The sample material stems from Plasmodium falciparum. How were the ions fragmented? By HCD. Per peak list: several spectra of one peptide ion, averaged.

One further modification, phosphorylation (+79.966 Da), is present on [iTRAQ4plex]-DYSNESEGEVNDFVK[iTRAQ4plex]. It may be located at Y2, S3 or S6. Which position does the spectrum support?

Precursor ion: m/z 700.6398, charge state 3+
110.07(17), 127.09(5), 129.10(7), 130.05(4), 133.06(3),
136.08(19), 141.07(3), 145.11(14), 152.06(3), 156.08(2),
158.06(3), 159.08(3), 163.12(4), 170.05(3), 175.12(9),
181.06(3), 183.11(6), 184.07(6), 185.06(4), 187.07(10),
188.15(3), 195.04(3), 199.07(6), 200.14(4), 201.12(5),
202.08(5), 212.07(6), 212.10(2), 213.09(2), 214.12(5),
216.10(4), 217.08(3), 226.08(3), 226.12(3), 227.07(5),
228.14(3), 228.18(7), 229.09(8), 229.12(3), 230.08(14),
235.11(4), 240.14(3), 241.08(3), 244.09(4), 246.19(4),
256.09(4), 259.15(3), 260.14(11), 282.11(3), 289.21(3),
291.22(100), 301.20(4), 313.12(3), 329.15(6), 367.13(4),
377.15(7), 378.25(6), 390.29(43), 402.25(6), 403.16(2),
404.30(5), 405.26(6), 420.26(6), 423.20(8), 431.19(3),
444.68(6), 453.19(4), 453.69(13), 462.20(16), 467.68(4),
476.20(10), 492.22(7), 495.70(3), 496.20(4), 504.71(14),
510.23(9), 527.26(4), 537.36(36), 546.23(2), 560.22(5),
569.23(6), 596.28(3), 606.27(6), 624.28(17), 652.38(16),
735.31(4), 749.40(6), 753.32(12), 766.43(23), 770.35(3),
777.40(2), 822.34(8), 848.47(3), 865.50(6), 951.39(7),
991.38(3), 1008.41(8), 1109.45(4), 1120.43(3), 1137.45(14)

b(3) at 510.23, b(4) at 624.28 and b(5) at 753.32 will fit S6 but will not fit S3. b(3) at 510.23, b(4) at 624.28 and b(5) at 753.32: consistent with S6, not with Y2. The modification lies on S6, hence [iTRAQ4plex]-DYSNES[Phospho]EGEVNDFVK[iTRAQ4plex].

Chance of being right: 0.99
Ions assigned: 136.08 = imm. Y, 145.11 = whole tag, 159.08 = internal EG-CO, 184.07 = internal SN-H2O, 187.07 = internal EG, 201.12 = internal EV-CO, 202.08 = internal SN, 214.12 = internal VN, 216.10 = internal NE-CO, 226.08 = internal NE-H2O, 229.12 = internal EV, 230.08 = internal ND, 244.09 = internal NE, 260.14 = b(1), 291.22 = y(1), 329.15 = internal VND, 377.15 = internal NDF, 390.29 = y(2), 423.20 = b(2), 492.22 = b(3)-H2O, 510.23 = b(3), 537.36 = y(3), 596.28 = a(4), 606.27 = b(4)-H2O, 624.28 = b(4), 652.38 = y(4), 735.31 = b(5)-H2O, 749.40 = y(5)-NH3, 753.32 = b(5), 766.43 = y(5), 822.34 = b(6)-H3PO4, 848.47 = y(6)-NH3, 865.50 = y(6), 951.39 = b(7)-H3PO4, 1008.41 = b(8)-H3PO4, 1137.45 = b(9)-H3PO4